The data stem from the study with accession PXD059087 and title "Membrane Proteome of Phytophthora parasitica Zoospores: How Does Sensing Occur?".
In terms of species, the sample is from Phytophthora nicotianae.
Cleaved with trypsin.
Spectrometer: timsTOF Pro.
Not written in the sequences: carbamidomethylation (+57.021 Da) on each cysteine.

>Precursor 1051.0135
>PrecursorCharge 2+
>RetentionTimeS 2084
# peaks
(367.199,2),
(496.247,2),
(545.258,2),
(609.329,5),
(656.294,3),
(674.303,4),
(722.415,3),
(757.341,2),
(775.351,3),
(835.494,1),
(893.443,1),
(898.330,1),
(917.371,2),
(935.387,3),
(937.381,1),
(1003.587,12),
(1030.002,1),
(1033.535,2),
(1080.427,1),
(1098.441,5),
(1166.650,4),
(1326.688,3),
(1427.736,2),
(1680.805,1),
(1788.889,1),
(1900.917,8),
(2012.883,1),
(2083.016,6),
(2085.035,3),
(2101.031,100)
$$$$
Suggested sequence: TVDQTETCYPALLLEYGK
Probability: 99%
Molecular formula: C93H145N21O32S
Monoisotopic mass: 2100.0085 Da
Mass error: +1.9 ppm
Matched intensity: 91%
Backbone bonds with an ion: 12 of 17
Precursor neutral mass: 2100.012 Da
Residues whose order the peaks leave open: T1-V2, Q4-T5, P10-A11, Y16-K18
What each peak is: {"367.199": "y3", "496.247": "y4", "545.258": "b5", "609.329": "y5", "656.294": "b6-H2O", "674.303": "b6", "722.415": "y6", "757.341": "b7-H2O", "775.351": "b7", "835.494": "y7", "893.443": "y15++", "917.371": "b8-H2O", "935.387": "b8", "1003.587": "y9", "1080.427": "b9-H2O", "1098.441": "b9", "1166.650": "y10", "1326.688": "y11", "1427.736": "y12", "1900.917": "y16", "2101.031": "precursor"}